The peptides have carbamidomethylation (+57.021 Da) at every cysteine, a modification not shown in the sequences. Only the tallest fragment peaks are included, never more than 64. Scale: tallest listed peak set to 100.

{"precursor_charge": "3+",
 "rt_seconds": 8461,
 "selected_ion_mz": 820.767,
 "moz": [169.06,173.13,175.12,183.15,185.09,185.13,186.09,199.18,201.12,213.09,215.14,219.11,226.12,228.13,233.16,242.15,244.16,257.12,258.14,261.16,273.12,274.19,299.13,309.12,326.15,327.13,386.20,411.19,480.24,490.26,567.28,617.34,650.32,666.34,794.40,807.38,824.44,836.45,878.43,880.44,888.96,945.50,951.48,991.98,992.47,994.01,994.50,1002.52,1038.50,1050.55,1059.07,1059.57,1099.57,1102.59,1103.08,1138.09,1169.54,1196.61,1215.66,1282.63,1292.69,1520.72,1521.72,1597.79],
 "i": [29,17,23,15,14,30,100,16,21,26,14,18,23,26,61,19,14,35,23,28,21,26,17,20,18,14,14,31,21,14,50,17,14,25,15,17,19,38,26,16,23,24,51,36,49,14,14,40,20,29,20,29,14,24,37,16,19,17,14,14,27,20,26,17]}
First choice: ANASLNLENQINKVDGLVSGFEK
P(correct): 99%
Competing matches: -
Modified residues: none
Monoisotopic mass: 2459.2656 Da
Bonds covered: 15 of 22
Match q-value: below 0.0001
Residues whose order the peaks leave open: A1-N2, N9-I11, G16-L17, G20-K23
Fragment annotation:
169.06	b2-NH3
173.13	int(SL-CO)
186.09	b2
201.12	int(SL)
228.13	int(LN)
242.15	int(QI)
257.12	b3
258.14	y2-H2O
273.12	int(NAS)
326.15	b4-H2O
327.13	b4-NH3
386.20	int(NASL)
480.24	y4
567.28	y5
666.34	y6
824.44	y15++
836.45	y8
880.44	y16-NH3++
888.96	y16++
945.50	y17++
951.48	y9
994.01	y18-NH3++
1002.52	y18++
1050.55	y10
1059.07	y19++
1059.57	y19++ iso1
1102.59	y20++
1103.08	y20++ iso1
1138.09	y21++
1282.63	b12
1292.69	y12

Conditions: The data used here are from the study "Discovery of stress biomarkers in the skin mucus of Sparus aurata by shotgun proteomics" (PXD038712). Organism: Sparus aurata. Experimental condition: material: skin mucus; treatment: hypoxia. The proteins underwent trypsin digestion. Spectra from Q Exactive.